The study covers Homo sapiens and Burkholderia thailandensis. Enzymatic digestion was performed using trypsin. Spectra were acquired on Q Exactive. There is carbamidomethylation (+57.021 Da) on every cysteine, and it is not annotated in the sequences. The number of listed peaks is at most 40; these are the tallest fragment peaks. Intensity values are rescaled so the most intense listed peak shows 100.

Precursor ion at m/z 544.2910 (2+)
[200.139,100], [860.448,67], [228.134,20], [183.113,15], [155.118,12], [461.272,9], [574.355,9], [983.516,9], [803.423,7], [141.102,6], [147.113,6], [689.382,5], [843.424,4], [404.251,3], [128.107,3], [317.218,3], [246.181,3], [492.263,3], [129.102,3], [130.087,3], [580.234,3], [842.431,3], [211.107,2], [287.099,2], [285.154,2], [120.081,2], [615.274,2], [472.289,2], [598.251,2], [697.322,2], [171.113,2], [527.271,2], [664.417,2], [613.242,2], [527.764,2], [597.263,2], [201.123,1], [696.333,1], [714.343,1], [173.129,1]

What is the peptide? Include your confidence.
NIGNDLGSAVK, firm, 99%

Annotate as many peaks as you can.
* 147.113 = y1
* 246.181 = y2
* 317.218 = y3
* 404.251 = y4
* 461.272 = y5
* 574.355 = y6
* 689.382 = y7
* 803.423 = y8
* 860.448 = y9
* 228.134 = b2
* 285.154 = b3
* 129.102 = y1-H2O
* 130.087 = y1-NH3
* 842.431 = y9-H2O
* 843.424 = y9-NH3
* 211.107 = b2-NH3
* 200.139 = a2
* 171.113 = int IG
* 287.099 = int GND